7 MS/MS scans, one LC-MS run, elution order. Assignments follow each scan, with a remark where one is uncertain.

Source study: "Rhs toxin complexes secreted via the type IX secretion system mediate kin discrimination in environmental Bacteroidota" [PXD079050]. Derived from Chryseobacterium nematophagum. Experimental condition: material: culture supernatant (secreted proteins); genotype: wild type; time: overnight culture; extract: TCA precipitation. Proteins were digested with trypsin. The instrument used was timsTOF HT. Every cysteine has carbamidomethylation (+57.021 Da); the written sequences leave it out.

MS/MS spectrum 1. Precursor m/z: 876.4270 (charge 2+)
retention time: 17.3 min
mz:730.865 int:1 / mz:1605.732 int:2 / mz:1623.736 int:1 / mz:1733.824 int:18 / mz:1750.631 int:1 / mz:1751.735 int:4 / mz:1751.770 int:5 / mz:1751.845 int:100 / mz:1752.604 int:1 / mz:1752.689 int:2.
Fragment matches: y13^2+ = 730.865 | b14 = 1605.732 | p = 1751.845
Best hit: QYTDEAPKKTAEENK (60%)

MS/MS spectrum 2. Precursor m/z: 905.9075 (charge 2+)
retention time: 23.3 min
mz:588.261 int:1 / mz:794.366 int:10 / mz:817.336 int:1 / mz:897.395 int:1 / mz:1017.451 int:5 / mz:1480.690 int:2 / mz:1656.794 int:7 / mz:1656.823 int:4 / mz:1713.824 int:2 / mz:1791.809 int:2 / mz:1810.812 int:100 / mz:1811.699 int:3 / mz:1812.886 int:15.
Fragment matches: b5 = 588.261 | y6 = 794.366 | b7 = 817.336 | p-NH3^2+ = 897.395 | b9 = 1017.451 | y12 = 1480.690 | p = 1810.812
Best hit: SNEKENDSIPETEYR (90%)
Molecular formula: C74H115N21O32

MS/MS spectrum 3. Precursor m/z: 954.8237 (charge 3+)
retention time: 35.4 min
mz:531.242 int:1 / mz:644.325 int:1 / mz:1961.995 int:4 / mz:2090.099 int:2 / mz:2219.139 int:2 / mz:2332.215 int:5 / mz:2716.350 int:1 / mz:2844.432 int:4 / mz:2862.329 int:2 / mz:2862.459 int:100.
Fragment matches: b5 = 531.242 | b6 = 644.325 | y18 = 1961.995 | y19 = 2090.099 | y20 = 2219.139 | y21 = 2332.215 | b25 = 2716.350 | p = 2862.459
Best hit: TSDNILEKPANIETSSFNNKVEGVQK (60%)

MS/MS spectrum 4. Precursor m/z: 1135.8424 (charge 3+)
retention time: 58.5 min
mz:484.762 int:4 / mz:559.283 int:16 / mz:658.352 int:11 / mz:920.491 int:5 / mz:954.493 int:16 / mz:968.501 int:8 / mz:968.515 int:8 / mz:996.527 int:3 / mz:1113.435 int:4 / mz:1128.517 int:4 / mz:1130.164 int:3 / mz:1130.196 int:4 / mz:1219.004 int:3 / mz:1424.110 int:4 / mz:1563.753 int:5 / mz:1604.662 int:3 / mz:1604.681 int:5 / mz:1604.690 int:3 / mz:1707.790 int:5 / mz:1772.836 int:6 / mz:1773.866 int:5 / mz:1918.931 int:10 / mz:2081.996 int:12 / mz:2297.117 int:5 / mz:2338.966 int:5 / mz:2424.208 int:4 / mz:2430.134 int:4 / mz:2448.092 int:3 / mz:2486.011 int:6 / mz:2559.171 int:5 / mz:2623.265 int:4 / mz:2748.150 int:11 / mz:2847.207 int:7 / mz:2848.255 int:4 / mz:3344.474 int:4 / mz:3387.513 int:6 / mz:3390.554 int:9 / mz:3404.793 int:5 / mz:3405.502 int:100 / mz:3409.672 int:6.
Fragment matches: y5 = 559.283 | y6 = 658.352 | y8 = 920.491 | b18^2+ = 1113.435 | p-NH3^3+ = 1130.164 | b23^2+ = 1424.110 | y15 = 1773.866 | b19 = 2338.966 | y20-H2O = 2430.134 | b20 = 2486.011 | b22 = 2748.150 | b23 = 2847.207 | p = 3405.502
Best hit: EHMM[Oxidation]PQSTFYSNYPMYSDLFYVVPTDAR (40%); else EHM[Oxidation]MPQSTFYSNYPMYSDLFYVVPTDAR (40%); else EHMMPQSTFYSNYPM[Oxidation]YSDLFYVVPTDAR (5%)
The site of the modification is ambiguous.

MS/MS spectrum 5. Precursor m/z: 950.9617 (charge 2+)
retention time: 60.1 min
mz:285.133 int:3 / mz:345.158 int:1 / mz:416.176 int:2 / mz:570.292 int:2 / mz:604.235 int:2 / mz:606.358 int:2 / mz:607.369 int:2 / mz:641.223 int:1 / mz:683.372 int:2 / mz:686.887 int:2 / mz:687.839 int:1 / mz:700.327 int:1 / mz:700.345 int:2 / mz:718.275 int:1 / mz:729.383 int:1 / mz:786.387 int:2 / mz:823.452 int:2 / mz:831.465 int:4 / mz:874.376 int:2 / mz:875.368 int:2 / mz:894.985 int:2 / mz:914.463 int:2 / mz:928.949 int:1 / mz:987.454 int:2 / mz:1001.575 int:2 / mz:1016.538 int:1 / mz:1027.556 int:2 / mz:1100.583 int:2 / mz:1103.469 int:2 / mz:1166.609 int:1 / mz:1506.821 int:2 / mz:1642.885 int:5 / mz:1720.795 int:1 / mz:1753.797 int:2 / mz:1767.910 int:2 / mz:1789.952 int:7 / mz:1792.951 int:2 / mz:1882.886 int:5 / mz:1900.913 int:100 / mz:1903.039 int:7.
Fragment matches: b2 = 285.133 | b3 = 416.176 | b5 = 604.235 | y5 = 700.327 | b6 = 718.275 | b8 = 874.376 | y7 = 914.463 | b9 = 987.454 | y8 = 1027.556 | y10-NH3 = 1166.609 | p = 1900.913
Best hit: HFMGMNGVLTLFENYK (90%)
Molecular formula: C87H129N21O23S2

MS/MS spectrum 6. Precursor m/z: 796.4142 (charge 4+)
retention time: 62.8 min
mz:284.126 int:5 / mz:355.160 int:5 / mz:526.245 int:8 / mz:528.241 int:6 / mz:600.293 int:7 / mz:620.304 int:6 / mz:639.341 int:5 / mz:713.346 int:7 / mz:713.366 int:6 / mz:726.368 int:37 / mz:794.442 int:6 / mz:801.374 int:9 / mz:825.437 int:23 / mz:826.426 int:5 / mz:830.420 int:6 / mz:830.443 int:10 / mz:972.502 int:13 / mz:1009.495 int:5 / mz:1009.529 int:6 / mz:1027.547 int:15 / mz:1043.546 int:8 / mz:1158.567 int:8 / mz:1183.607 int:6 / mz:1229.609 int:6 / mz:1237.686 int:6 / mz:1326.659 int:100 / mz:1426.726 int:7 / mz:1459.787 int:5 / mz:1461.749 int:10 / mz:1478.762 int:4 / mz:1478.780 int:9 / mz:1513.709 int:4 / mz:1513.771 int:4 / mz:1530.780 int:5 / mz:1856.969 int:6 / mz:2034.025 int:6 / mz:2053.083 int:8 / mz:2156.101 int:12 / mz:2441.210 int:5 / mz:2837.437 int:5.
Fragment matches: internal PAD = 284.126 | internal PADA = 355.160 | y4 = 526.245 | internal PNTNT = 528.241 | y5 = 639.341 | y13^2+ = 713.366 | y6 = 726.368 | b8-H2O = 794.442 | y7 = 825.437 | y8 = 972.502 | b10-H2O = 1009.529 | b10 = 1027.547 | y9 = 1043.546 | y10 = 1158.567 | y11 = 1229.609 | b12 = 1237.686 | y12 = 1326.659 | b15-H2O = 1478.780 | b18 = 1856.969 | y20 = 2156.101
Best hit: ILVSSPNTNTPITGTFNVPADAFVSLTDYK (90%)
Molecular formula: C144H224N34O47

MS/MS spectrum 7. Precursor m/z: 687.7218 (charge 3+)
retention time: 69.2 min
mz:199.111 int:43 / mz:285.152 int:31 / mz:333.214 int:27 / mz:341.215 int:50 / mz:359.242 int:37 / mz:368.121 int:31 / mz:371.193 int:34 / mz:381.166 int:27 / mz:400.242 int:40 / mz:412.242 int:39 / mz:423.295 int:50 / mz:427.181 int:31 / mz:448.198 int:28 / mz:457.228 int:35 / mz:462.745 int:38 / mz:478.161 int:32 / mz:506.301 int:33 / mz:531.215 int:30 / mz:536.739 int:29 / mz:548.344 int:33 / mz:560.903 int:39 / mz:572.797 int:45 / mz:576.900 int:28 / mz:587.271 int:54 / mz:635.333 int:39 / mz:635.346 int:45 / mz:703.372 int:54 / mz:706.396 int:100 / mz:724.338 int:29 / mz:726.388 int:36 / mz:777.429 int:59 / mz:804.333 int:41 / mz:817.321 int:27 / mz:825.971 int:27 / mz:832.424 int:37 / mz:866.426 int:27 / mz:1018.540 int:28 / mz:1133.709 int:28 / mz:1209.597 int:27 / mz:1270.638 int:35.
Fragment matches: y3 = 359.242 | y8^2+ = 462.745 | y4 = 506.301 | y5 = 635.346 | y6 = 706.396 | y15^2+ = 726.388 | y7 = 777.429
Best hit: ANILVVGLGGVGSFAAEFLAR (90%)
Molecular formula: C95H153N25O26